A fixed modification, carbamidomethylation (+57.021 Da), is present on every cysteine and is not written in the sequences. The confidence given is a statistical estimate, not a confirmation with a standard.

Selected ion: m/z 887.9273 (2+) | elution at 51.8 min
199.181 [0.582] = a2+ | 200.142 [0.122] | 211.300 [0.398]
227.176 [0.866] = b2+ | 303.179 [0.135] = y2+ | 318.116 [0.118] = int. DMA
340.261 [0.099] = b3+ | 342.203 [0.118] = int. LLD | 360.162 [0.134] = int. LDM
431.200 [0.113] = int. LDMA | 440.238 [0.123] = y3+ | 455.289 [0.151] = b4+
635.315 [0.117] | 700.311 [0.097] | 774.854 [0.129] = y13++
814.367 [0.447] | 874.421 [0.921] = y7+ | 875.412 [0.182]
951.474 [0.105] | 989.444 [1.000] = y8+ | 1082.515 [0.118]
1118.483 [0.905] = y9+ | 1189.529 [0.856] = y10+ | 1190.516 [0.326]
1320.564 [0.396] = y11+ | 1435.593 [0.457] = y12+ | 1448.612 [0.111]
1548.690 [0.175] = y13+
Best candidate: LLLDMAEN(+0.98)GETFHQR 0.98
Mods: deamidation on N8
Calculated mass: 1773.8356 Da
Mass error: +2.5 ppm
Explained intensity: 78%
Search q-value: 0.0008
Organism: Brucella abortus
Measured neutral mass: 1773.840 Da

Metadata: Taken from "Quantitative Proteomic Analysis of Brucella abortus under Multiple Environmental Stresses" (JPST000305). Species: Brucella abortus. Brucella abortus was exposed for 3 h to seven single stresses (serum, nutrient starvation, acid/heat/salt/osmotic, peroxide/nitric oxide, oxygen deficiency, iron limitation, polymyxin B) and a combined multi-stress, then compared with a control grown in tryptic soy broth. Label-free proteomics quantified the proteome changes, with two biological and two technical replicates per condition. Digestion was done with trypsin. MS instrument: Q Exactive.